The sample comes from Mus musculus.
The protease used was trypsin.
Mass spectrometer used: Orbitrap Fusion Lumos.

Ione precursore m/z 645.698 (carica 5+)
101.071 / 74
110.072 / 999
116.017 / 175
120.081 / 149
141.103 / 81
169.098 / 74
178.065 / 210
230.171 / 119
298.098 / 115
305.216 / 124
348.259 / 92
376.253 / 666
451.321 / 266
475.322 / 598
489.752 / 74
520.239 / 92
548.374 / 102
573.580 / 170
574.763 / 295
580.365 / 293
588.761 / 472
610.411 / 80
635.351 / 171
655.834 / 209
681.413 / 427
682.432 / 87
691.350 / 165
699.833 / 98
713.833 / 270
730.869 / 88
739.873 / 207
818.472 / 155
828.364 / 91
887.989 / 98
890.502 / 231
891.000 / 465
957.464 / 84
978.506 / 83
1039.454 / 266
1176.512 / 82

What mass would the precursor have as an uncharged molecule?
3223.454 Da = 5 × (m/z − 1.00728).

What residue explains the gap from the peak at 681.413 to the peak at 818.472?
The match is histidine (H): gap 137.059, residue mass 137.059.

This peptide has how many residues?
It contains 21 residues.

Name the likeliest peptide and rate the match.
* (tmtpro)-AVC(cam)C(cam)EDHIHC(cam)C(cam)PAGFQC(cam)HTEK(tmtpro) [very strong, 99%]

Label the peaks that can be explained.
101.071 (Q immonium), 110.072 (H immonium), 120.081 (F immonium), 141.103 (internal PA-CO), 169.098 (internal PA), 298.098 (internal HC(cam)), 305.216 (whole tag), 348.259 (a1), 376.253 (b1), 451.321 (y1), 475.322 (b2), 489.752 (y5++), 580.365 (y2), 588.761 (b7++), 635.351 (b3), 655.834 (y8++), 681.413 (y3), 691.350 (y9++), 713.833 (b9++), 730.869 (y10-H2O++), 739.873 (y10++), 818.472 (y4), 978.506 (y5), 1039.454 (b6), 1176.512 (b7)

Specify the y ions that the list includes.
y1, y2, y3, y4, y5, y8, y9 and y10.

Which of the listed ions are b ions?
b1, b2, b3, b6, b7 and b9.

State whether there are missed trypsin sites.
No site was missed.

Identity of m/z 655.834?
The annotation at m/z 655.834 is y8++, which stands for the last 8 residues (GFQCHTEK), charge 2+.